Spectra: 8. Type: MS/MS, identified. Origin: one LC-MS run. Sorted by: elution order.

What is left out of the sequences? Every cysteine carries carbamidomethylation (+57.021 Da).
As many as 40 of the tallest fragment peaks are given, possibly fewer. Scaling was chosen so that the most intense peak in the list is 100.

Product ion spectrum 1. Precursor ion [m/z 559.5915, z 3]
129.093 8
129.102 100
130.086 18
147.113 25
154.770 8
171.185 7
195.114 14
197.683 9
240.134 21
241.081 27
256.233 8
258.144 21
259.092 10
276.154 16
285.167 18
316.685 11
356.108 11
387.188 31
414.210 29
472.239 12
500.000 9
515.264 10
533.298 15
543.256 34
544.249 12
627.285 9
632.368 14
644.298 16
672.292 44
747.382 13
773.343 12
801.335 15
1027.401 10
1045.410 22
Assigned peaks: y1 at 147.113; y2 at 276.154; y4 at 533.298; y5 at 632.368; y5^2+ at 316.685; y6 at 747.382; b2 at 285.167; b3 at 414.210; b4 at 543.256; b5 at 672.292; b6 at 801.335; b8 at 1045.410; y1-H2O at 129.102; y1-NH3 at 130.086; y2-H2O at 258.144; y3-H2O at 387.188; b8-H2O at 1027.401; a5 at 644.298; a6 at 773.343; EE-H2O internal at 241.081; EE internal at 259.092; EDVK internal at 472.239
Peptide: RQEEEEEDVKEEK
Reliability: 99%
Other possibilities: n/a

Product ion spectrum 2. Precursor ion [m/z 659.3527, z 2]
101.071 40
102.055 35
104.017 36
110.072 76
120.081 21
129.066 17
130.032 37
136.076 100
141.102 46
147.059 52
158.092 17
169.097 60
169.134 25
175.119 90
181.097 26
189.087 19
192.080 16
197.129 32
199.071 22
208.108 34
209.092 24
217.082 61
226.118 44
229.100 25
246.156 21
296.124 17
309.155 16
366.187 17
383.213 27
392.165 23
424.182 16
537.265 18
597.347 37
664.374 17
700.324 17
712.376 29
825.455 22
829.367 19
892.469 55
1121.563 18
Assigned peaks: y1 at 175.119; y5 at 664.374; y7 at 892.469; y10 at 1121.563; b2 at 197.129; y1-NH3 at 158.092; a2 at 169.134; PAG internal at 226.118; PMY internal at 392.165; Imm-Y at 136.076
Peptide: VPAGTPMYLVNR
Reliability: 90%
Other possibilities: n/a

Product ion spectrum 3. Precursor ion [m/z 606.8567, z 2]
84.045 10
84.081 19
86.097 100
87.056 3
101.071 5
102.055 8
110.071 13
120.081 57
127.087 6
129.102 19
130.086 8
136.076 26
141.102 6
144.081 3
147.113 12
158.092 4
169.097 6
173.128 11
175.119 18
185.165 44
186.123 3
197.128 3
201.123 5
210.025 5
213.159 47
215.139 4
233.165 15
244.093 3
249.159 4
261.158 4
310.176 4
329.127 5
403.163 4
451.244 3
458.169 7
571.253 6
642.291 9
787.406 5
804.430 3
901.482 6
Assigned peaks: y1 at 147.113; y7 at 804.430; y8 at 901.482; y8^2+ at 451.244; b2 at 213.159; y1-H2O at 129.102; y1-NH3 at 130.086; y7-NH3 at 787.406; a2 at 185.165; PA-CO internal at 141.102; PA internal at 169.097; VP internal at 197.128; PAC internal at 329.127; CEL internal at 403.163; PACE internal at 458.169; PACEL internal at 571.253; PACELA internal at 642.291; Imm-E-H2O at 84.045; Imm-K-NH3 at 84.081; Imm-L/I at 86.097; Imm-E at 102.055
Peptide: VLVPACELAIK
Reliability: 90%
Other possibilities: n/a

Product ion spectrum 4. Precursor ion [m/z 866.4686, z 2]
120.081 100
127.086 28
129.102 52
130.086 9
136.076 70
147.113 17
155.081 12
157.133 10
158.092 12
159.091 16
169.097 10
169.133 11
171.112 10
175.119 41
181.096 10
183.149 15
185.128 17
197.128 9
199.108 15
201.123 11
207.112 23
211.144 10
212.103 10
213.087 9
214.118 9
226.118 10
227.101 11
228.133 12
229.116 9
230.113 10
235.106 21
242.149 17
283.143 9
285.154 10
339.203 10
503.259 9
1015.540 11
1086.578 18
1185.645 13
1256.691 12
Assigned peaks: y1 at 175.119; y9 at 1015.540; y10 at 1086.578; y11 at 1185.645; y12 at 1256.691; b2 at 235.106; y1-NH3 at 158.092; a2 at 207.112; AVA internal at 242.149; Imm-F at 120.081
Peptide: SFLQAVATEEVATPLR
Reliability: 90%
Other possibilities: n/a

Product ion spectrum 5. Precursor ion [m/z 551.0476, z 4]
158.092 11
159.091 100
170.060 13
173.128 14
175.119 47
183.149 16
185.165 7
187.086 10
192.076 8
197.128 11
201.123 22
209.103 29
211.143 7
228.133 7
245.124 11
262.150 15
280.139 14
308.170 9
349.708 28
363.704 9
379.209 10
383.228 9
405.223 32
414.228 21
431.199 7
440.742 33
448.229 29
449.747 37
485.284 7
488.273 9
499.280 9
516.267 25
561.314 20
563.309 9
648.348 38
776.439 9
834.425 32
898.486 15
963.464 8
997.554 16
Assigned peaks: y1 at 175.119; y2 at 262.150; y3 at 448.229; y4 at 561.314; y5 at 648.348; y6 at 834.425; y7 at 963.464; b2 at 209.103; b3 at 280.139; b4 at 379.209; b5 at 516.267; b7^2+ at 363.704; b8^2+ at 414.228; b9 at 898.486; b9^2+ at 449.747; b10 at 997.554; b10^2+ at 499.280; b11^2+ at 563.309; y1-NH3 at 158.092; y2-NH3 at 245.124; y3-NH3 at 431.199; b8-H2O^2+ at 405.223; b9-H2O^2+ at 440.742; a5 at 488.273; SL-CO internal at 173.128; PI-CO internal at 183.149; SL internal at 201.123; PI internal at 211.143; VQ internal at 228.133; HAV internal at 308.170; PITA internal at 383.228; Imm-W at 159.091
Peptide: AHAVHPITAVQLEWSLWSR
Reliability: 90%
Other possibilities: AHAVHPITAVQIEWSLWSR (confidence 5%)
Leucine and isoleucine cannot be told apart here.

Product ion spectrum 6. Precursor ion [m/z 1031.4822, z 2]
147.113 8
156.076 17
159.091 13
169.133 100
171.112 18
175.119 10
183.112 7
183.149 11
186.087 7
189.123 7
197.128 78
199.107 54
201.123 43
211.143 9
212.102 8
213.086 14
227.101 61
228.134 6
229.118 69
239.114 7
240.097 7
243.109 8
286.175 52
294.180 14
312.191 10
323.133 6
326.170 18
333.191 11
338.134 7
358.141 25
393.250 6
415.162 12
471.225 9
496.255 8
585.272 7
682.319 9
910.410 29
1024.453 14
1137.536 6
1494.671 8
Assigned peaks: y1 at 147.113; y2 at 333.191; y3 at 496.255; y5 at 682.319; y7 at 910.410; y8 at 1024.453; y9 at 1137.536; y12 at 1494.671; b2 at 229.118; a2 at 201.123; PEM internal at 358.141; PMAD internal at 415.162; PEMI internal at 471.225; PEMIN internal at 585.272; Imm-W at 159.091
Peptide: VEIPEPEMINPMADYWK
Reliability: 98%
Other possibilities: n/a

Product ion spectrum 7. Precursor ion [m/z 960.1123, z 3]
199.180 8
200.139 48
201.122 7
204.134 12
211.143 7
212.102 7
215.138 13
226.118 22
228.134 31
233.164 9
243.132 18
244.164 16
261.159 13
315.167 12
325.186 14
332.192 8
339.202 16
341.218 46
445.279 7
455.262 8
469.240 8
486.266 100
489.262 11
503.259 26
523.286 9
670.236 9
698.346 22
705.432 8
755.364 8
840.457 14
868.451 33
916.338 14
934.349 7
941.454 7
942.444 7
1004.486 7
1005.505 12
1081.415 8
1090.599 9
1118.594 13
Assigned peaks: y2 at 244.164; y3 at 341.218; y4 at 455.262; y4^2+ at 228.134; y8 at 1004.486; b6 at 670.236; b8 at 934.349; b9 at 1081.415; b8-H2O at 916.338; LNP internal at 325.186
Peptide: SNHSDEYTFLELNPVQWTFDNPPK
Reliability: 90%
Other possibilities: n/a

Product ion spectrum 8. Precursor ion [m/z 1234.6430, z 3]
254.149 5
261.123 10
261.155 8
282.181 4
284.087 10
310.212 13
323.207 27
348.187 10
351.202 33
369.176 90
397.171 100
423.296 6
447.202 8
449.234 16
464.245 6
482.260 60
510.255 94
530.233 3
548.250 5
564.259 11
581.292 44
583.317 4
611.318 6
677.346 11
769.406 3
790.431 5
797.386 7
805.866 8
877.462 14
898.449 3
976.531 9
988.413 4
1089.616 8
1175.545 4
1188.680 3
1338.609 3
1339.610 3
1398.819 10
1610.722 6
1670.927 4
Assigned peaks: y2 at 261.155; y3 at 348.187; y4 at 449.234; y5 at 564.259; y6 at 677.346; y7 at 790.431; y8 at 877.462; y9 at 976.531; y10 at 1089.616; y11 at 1188.680; y13 at 1398.819; y16 at 1670.927; b3 at 284.087; b4 at 397.171; b5 at 510.255; b6 at 581.292; a4 at 369.176; a5 at 482.260; PGV internal at 254.149; PY internal at 261.123; AIP internal at 282.181; PLV internal at 310.212; PPGV internal at 351.202; PLVI internal at 423.296; PYW internal at 447.202; PYWT internal at 548.250; PPGVPY internal at 611.318
Peptide: [-17.0265]-QGDLIAIPPGVPYWTYNYGNTPLVIVSLLDTSNK
Reliability: 90%
Other possibilities: n/a

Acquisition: Peptides were generated by digestion with trypsin. Fragmentation technique: HCD.